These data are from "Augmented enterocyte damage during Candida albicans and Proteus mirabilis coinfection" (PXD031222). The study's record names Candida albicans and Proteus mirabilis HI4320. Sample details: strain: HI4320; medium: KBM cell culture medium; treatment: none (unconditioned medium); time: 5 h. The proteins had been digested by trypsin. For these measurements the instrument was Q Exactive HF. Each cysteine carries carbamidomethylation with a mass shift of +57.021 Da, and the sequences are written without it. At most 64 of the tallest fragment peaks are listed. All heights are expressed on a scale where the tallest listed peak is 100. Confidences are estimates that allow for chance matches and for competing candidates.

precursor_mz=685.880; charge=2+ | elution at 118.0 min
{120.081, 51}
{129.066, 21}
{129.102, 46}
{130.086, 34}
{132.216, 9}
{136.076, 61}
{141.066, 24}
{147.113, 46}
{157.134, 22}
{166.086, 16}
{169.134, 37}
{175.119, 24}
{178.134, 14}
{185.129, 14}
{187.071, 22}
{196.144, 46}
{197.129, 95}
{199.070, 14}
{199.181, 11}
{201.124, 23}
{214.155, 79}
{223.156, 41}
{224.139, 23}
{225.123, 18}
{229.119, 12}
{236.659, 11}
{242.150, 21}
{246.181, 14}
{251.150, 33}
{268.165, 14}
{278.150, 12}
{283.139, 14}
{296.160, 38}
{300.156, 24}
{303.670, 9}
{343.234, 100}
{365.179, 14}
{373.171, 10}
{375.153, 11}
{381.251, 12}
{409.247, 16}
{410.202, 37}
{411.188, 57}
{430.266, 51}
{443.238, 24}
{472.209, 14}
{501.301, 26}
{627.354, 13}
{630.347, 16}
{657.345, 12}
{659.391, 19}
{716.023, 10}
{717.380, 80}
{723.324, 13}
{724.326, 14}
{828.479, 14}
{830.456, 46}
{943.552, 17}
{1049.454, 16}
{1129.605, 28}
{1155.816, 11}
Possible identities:
1. QLADLISEASPVK, probability 0.99
Calculated monoisotopic mass: 1369.7453 Da
Explained intensity: 62%
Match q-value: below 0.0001
Protein's organism: Proteus mirabilis
Interpreted peaks:
{120.081, 51} <?>
{129.066, 21} <?>
{129.102, 46} <y1-H2O>
{130.086, 34} <y1-NH3>
{132.216, 9} <?>
{136.076, 61} <?>
{141.066, 24} <?>
{147.113, 46} <y1>
{157.134, 22} <int(LA-CO)>
{166.086, 16} <?>
{169.134, 37} <int(PV-CO)>
{175.119, 24} <?>
{178.134, 14} <?>
{185.129, 14} <int(LA)>
{187.071, 22} <int(AD)>
{196.144, 46} <?>
{197.129, 95} <int(PV)>
{199.070, 14} <?>
{199.181, 11} <?>
{201.124, 23} <int(IS)>
{214.155, 79} <a2>
{223.156, 41} <?>
{224.139, 23} <b2-H2O>
{225.123, 18} <b2-NH3>
{229.119, 12} <int(DL)>
{236.659, 11} <?>
{242.150, 21} <b2>
{246.181, 14} <y2>
{251.150, 33} <?>
{268.165, 14} <?>
{278.150, 12} <?>
{283.139, 14} <?>
{296.160, 38} <b3-NH3>
{300.156, 24} <int(LAD)>
{303.670, 9} <?>
{343.234, 100} <y3>
{365.179, 14} <?>
{373.171, 10} <?>
{375.153, 11} <int(SEAS)>
{381.251, 12} <?>
{409.247, 16} <?>
{410.202, 37} <b4-H2O>
{411.188, 57} <b4-NH3>
{430.266, 51} <y4>
{443.238, 24} <?>
{472.209, 14} <?>
{501.301, 26} <y5>
{627.354, 13} <?>
{630.347, 16} <y6>
{657.345, 12} <?>
{659.391, 19} <?>
{716.023, 10} <?>
{717.380, 80} <y7>
{723.324, 13} <?>
{724.326, 14} <?>
{828.479, 14} <?>
{830.456, 46} <y8>
{943.552, 17} <y9>
{1049.454, 16} <?>
{1129.605, 28} <y11>
{1155.816, 11} <?>